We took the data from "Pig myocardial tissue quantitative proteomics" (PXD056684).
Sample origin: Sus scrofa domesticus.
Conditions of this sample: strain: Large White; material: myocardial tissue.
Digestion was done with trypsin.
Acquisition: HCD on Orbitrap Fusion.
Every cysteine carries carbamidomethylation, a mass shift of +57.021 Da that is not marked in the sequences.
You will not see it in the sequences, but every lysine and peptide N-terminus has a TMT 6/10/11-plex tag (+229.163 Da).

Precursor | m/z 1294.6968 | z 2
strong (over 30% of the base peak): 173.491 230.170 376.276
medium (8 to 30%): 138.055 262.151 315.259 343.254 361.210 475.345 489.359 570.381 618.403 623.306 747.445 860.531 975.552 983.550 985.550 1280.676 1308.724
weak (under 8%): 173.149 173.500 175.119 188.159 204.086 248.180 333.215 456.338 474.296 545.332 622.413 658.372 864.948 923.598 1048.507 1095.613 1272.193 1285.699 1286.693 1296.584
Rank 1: MFDKNADGYIDLEELK (confidence 0.99)
Mods: only the fixed ones | Monoisotopic mass: 2587.3812 Da | Error: -0.8 ppm | Matched intensity: 57% | Bond coverage: 9 of 15 | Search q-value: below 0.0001 | From protein: Troponin C, slow skeletal and cardiac muscles (TNNC1, P63317) | Location: 103-118 | Organism: Sus scrofa | Order not fixed by the main ion series: F2-D3, K4-D7, G8-I10
Labelled peaks: 230.170: tag ion, 376.276: y1, 623.306: b3, 618.403: y3, 860.531: y5, 489.359: y2, 1308.724: y9, 1280.676: b7, 983.550: y13^2, 975.552: y6, 361.210: b1, 747.445: y4, 658.372: internal-DKNA, 1285.699: prec-18^2, 333.215: a1